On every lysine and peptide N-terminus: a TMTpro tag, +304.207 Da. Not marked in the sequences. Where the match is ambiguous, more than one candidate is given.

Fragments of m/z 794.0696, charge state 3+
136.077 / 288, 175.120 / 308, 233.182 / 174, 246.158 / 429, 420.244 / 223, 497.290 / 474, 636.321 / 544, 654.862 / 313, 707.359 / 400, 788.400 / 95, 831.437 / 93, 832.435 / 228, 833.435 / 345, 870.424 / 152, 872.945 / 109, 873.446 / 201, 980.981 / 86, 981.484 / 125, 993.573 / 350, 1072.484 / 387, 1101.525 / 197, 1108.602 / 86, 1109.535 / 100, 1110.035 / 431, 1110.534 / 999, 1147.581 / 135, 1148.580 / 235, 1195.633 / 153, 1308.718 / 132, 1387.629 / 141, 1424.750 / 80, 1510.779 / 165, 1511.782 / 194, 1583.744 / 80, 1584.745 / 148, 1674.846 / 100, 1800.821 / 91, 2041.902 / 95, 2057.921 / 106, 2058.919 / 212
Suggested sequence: DTDAYSDLSDGEKEAR
Match probability: 99%
Backbone bonds with an ion: 10 of 15; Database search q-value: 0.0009; Protein match: Protein FAM131B (Fam131b, Q3TY60); Order not shown by the fragments: T2-D3, S6-D7, G11-E14
Fragment annotation:
136.077 / 288 imm(Y), 175.120 / 308 y1, 233.182 / 174 ?, 246.158 / 429 y2, 420.244 / 223 b1, 497.290 / 474 y6^2, 636.321 / 544 b3, 654.862 / 313 y9^2, 707.359 / 400 b4, 788.400 / 95 precursor-17^3, 831.437 / 93 ?, 832.435 / 228 ?, 833.435 / 345 ?, 870.424 / 152 b5, 872.945 / 109 y13^2, 873.446 / 201 y13^2 M+1, 980.981 / 86 y15^2, 981.484 / 125 y15^2 M+1, 993.573 / 350 y6, 1072.484 / 387 b7, 1101.525 / 197 ?, 1108.602 / 86 y7, 1109.535 / 100 ?, 1110.035 / 431 ?, 1110.534 / 999 ?, 1147.581 / 135 ?, 1148.580 / 235 ?, 1195.633 / 153 y8, 1308.718 / 132 y9, 1387.629 / 141 b10, 1424.750 / 80 ?, 1510.779 / 165 y11, 1511.782 / 194 y11 M+1, 1583.744 / 80 ?, 1584.745 / 148 ?, 1674.846 / 100 ?, 1800.821 / 91 ?, 2041.902 / 95 ?, 2057.921 / 106 ?, 2058.919 / 212 ?

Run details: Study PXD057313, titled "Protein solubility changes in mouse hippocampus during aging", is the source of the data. Derived from Mus musculus. Experimental condition: run type: fraction series; material: hippocampus; fraction: 14. The digest was prepared with trypsin. For these measurements the instrument was Orbitrap Exploris 480 and fragmentation was done by HCD.